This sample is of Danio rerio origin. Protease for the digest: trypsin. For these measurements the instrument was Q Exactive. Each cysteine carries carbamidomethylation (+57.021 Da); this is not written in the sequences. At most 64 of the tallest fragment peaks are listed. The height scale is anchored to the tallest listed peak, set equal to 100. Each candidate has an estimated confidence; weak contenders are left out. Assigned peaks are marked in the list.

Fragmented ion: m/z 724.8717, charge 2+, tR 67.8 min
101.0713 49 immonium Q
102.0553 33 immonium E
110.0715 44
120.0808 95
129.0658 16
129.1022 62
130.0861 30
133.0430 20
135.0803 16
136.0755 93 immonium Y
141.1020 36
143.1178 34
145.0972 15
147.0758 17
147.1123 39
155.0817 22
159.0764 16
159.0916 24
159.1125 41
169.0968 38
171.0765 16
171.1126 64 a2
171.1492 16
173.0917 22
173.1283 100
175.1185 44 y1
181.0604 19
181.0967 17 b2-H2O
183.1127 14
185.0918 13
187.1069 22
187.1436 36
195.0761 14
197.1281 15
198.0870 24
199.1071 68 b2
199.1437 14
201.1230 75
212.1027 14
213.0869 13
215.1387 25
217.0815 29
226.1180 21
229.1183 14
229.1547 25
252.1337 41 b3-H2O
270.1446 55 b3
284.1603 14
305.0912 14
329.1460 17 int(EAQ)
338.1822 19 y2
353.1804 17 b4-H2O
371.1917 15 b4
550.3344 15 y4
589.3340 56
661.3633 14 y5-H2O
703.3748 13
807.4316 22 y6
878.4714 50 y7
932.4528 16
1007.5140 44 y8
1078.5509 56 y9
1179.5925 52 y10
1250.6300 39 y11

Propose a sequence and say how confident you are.
TPATAEAQEVIYR - 0.99

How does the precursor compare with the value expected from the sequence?
The calculated value is m/z 724.8726, and the resulting error is -1.3 ppm.

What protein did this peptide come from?
Ethanolamine-phosphate phospho-lyase (etnppl, Q7SY54), residues 381 to 393.